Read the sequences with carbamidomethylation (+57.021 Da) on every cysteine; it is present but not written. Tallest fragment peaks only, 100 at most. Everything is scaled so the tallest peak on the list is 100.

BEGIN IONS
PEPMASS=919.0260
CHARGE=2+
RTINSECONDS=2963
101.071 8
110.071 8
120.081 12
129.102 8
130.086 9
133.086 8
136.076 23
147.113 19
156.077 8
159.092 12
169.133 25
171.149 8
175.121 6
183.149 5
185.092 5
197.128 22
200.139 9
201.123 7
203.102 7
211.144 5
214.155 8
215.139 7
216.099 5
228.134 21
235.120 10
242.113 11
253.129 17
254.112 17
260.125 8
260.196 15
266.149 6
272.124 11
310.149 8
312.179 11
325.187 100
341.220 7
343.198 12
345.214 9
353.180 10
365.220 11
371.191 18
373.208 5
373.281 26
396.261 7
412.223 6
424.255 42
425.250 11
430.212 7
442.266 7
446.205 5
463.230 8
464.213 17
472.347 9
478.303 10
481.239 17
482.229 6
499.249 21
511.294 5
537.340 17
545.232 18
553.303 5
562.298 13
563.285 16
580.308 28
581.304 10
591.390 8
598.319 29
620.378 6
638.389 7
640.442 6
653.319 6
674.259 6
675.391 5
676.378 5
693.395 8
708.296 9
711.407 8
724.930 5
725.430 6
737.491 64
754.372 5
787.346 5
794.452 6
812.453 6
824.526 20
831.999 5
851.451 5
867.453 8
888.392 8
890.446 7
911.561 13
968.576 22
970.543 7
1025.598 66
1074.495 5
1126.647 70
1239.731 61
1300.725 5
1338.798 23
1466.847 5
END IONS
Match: SSPVQVLTGGSSPPAVLIK, probability 99%
Modified residues: none; Formula: C82H141N21O26; Calculated mass: 1836.0357 Da; Error: +1.0 ppm; Explained intensity: 70%; Cleavages seen: 16 of 18; Neutral mass: 1836.037 Da; Residues the ladder does not order: P14-A15
Assigned peaks:
147.113,y(1)
260.196,y(2)
373.281,y(3)
472.347,y(4)
640.442,y(6)
737.491,y(7)
824.526,y(8)
911.561,y(9)
968.576,y(10)
1025.598,y(11)
1126.647,y(12)
1239.731,y(13)
1338.798,y(14)
1466.847,y(15)
831.999,y(17)^2
272.124,b(3)
371.191,b(4)
499.249,b(5)
598.319,b(6)
711.407,b(7)
812.453,b(8)
129.102,y(1)-H2O
130.086,y(1)-NH3
724.930,y(15)-H2O^2
254.112,b(3)-H2O
353.180,b(4)-H2O
481.239,b(5)-H2O
482.229,b(5)-NH3
580.308,b(6)-H2O
693.395,b(7)-H2O
851.451,b(9)-H2O
343.198,a(4)
169.133,internal-PV-CO
185.092,internal-SP
197.128,internal-PV
200.139,internal-VQ-CO
215.139,internal-LT
216.099,internal-TGG
228.134,internal-VQ
266.149,internal-PPA
325.187,internal-PVQ
341.220,internal-QVL
365.220,internal-PPAV
424.255,internal-PVQV
442.266,internal-QVLT
478.303,internal-PPAVL
537.340,internal-PVQVL
591.390,internal-PPAVLI
638.389,internal-PVQVLT
101.071,Imm-Q
725.430,y(15)-H2O^2 isotope

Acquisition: In terms of species, the sample is from Arabidopsis thaliana. The sample: material: anthers; time: flower stage 12-15; genotype: QQS overexpression (35S:QQS-Flag); extract: anti-FLAG immunoprecipitation. The digestion used trypsin. Setup: LTQ, HCD.